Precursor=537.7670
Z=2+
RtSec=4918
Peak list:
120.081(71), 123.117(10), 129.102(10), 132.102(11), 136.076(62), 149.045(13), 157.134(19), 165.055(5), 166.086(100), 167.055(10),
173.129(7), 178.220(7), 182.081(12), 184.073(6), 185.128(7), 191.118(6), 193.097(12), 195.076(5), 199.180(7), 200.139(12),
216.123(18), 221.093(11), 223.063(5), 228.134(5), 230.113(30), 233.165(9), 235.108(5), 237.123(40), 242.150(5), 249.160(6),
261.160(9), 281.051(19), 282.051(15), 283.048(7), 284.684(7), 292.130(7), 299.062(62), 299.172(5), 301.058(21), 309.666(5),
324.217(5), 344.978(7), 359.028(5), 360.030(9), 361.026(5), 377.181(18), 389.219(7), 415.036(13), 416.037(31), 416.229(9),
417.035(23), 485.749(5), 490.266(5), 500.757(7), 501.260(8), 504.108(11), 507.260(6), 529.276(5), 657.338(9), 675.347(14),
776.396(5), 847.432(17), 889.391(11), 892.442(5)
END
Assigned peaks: 166.086: y1 | 237.123: y2 | 230.113: b2 | 377.181: b3 | 490.266: b4 | 675.347: b6 | 657.338: b6-H2O | 292.130: int GYA | 299.172: int LQG | 389.219: int QFL | 120.081: imm(F) | 136.076: imm(Y)
Best match: TQFLQGYAF
Assignment confidence: high, 99%
Other possibilities: none in contention
PTMs: none; Formula: C52H71N11O14; Precursor mass error: +1.2 ppm; Explained intensity: 40%; Cleavages seen: 6 of 8; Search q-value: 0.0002; From protein: Bile salt export pump (ABCB11, O95342); Species: Homo sapiens; Neutral mass: 1073.519 Da; Stretches of unproven order: T1-Q2, Q5-G6

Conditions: Taxon: Homo sapiens. Conditions of this sample: extract: HLA-I bound peptides (immunoprecipitation). A protease was not used on the sample before the peptides were measured. Note that the data were acquired on Orbitrap Fusion Lumos with HCD fragmentation.